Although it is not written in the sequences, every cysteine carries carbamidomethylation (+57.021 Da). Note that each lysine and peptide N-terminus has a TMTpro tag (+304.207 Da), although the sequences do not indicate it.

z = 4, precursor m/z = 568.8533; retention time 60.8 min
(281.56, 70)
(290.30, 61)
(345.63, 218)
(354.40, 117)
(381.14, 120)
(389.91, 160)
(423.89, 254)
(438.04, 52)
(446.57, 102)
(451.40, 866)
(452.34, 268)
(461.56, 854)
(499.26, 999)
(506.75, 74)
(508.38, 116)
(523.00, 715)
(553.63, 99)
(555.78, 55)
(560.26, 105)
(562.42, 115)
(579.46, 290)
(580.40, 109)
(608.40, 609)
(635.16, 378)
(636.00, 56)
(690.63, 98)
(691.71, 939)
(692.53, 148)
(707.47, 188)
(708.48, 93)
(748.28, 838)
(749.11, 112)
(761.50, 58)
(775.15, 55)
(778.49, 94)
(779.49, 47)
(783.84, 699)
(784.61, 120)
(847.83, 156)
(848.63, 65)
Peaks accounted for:
mz,ion
451.40,y1
579.46,y2
290.30,y2++
707.47,y3
354.40,y3++
778.49,y4
389.91,y4++
446.57,y5++
506.75,b3++
635.16,b5++
691.71,b6++
748.28,b7++
783.84,b8++
847.83,b9++
562.42,y2-NH3
761.50,y4-NH3
452.34,y1 M+1
580.40,y2 M+1
708.48,y3 M+1
779.49,y4 M+1
Top candidate: KFQQQILAQQK
Confidence: 99%
Runners-up: none found
PTMs: only the fixed ones; Matched intensity: 53%; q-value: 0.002; Organism: Homo sapiens; Neutral mass: 2271.384 Da; Order not shown by the fragments: K1-Q3

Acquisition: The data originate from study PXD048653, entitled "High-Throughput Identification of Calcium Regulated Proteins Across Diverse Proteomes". Taxonomy: Homo sapiens. Protease used: trypsin. Fragmentation: CID; instrument: Orbitrap Eclipse. The fragment scans are low resolution (about ±0.5 m/z).